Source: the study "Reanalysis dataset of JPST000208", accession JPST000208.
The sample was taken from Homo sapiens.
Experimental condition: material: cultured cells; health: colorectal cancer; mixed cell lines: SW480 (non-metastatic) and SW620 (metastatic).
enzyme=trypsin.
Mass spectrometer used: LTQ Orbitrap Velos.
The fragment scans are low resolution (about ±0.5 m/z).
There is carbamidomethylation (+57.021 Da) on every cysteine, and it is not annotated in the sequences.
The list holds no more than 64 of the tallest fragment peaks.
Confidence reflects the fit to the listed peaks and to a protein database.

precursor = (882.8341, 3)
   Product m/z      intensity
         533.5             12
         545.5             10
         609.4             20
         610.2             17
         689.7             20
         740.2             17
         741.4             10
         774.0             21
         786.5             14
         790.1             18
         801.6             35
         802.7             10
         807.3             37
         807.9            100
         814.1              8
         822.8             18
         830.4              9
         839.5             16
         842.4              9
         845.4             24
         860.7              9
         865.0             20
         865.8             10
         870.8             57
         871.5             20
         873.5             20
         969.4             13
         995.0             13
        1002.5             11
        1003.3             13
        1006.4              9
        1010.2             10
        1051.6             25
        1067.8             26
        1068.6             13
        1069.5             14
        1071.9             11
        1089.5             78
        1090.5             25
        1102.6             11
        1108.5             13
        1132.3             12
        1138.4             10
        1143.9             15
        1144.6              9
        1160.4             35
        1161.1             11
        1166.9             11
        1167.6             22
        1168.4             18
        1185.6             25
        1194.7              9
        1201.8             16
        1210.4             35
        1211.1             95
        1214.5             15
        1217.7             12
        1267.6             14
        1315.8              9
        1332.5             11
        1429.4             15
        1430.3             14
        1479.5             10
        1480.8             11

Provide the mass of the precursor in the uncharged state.
2645.480 Da, from (m/z − 1.00728) × 3.

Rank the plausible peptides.
ILTGGADKNVVVFDKSSEQILATLK
Chance of being right: 99%

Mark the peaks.
545.5 y5 or y10++, 609.4 y11++, 774.0 y22+++, 786.5 y7, 790.1 y14++, 807.9 y23+++, 814.1 b16-H2O++, 839.5 y15++, 969.4 b10, 995.0 b19++, 1002.5 y9, 1010.2 y18++, 1067.8 y19++, 1089.5 y10, 1090.5 y10 M+1, 1143.9 b22++, 1160.4 y22++, 1167.6 b12, 1168.4 b12 M+1, 1211.1 y23++, 1217.7 y11, 1267.6 y24++, 1332.5 y12

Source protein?
Pre-mRNA-processing factor 19 (PRPF19, Q9UMS4), residues 237 to 261.

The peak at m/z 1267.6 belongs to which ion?
Assignment for m/z 1267.6: y24++, i.e. the last 24 residues (LTGGADKNVVVFDKSSEQILATLK), charge 2+.